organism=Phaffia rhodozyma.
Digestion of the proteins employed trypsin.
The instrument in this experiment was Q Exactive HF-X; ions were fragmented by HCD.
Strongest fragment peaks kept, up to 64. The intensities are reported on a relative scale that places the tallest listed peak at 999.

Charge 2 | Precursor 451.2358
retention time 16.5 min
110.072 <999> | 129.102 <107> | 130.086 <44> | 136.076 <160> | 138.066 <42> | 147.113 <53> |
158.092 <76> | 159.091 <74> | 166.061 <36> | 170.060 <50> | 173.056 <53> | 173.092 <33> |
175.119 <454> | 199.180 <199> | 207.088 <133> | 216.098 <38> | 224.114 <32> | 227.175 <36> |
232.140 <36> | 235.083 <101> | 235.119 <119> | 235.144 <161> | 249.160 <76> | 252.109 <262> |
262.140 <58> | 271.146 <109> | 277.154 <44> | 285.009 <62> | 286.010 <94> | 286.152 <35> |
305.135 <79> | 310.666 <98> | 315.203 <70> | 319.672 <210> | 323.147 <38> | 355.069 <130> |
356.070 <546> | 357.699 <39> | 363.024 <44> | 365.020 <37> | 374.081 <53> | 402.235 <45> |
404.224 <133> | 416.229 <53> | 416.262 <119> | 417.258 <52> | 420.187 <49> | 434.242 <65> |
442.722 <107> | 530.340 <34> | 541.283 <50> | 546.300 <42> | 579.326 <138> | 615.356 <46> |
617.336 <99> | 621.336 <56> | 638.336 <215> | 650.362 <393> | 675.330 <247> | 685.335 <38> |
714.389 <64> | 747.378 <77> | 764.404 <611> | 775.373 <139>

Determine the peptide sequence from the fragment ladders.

A precursor at m/z 451.2358 with charge 2+ means a neutral mass of 900.457 Da.

y series | from C-terminus | start H2O + H+ (19.018):
y1 175.119: +156.101 = R
y2 232.140: +57.021 = G
y4 416.262: +184.122 = maybe A + L/I; order not shown
y5 579.326: +163.064 = Y
y6 650.362: +71.036 = A
y7 764.404: +114.042 = N
The whole peptide (MH+) lies 137.06 above the last y ion, matching H

b series from the N-terminal end, starting value H+ (1.007):
b2 252.109: +251.102 = maybe H + N; order not shown
b3 323.147: +71.038 = A

Together the steps give HNAY[gap 184.122]GR, with each open stretch written as its mass.

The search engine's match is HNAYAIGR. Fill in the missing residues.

184.122 = AI (calculated 184.121)
Whole peptide: calculated 900.457 Da, measured 900.457.

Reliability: 99%
Fragment annotation: 110.07: imm(H), 136.08: imm(Y), 158.09: y_1-NH3, 175.12: y_1, 224.11: a_2, 232.14: y_2, 235.08: b_2-NH3, 252.11: b_2, 305.14: b_3-H2O, 323.15: b_3, 416.26: y_4, 420.19: int NAYA, 442.72: precursor-NH3 2+, 579.33: y_5, 650.36: y_6, 747.38: y_7-NH3, 764.40: y_7